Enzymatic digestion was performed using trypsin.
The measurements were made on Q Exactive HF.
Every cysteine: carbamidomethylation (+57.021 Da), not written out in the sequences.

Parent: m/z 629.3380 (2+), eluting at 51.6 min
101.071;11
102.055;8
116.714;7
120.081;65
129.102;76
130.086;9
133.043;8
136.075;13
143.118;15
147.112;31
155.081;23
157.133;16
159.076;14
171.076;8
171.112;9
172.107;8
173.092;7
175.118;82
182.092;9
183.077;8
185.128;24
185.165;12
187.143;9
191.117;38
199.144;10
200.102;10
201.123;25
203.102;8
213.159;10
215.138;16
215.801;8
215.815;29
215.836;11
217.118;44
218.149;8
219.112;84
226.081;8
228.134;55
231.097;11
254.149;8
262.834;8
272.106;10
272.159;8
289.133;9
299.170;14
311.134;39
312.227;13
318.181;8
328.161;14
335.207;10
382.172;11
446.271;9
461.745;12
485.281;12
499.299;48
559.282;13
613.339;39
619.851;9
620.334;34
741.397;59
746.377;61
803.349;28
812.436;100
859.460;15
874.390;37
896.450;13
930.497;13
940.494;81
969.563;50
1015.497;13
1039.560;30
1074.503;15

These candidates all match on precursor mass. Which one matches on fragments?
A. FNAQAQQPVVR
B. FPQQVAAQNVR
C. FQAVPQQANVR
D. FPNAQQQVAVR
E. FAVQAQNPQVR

It is E, FAVQAQNPQVR.

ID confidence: 0.99
Identified fragments:
m/z 101.07: imm Q
m/z 120.08: imm F
m/z 175.12: y1
m/z 191.12: a2
m/z 219.11: b2
m/z 299.17: int(AVQ)
m/z 318.18: b3
m/z 328.16: int(QAQ)
m/z 499.30: y4
m/z 613.34: y5
m/z 620.33: precursor-H2O(2+)
m/z 741.40: y6
m/z 812.44: y7
m/z 940.49: y8
m/z 1039.56: y9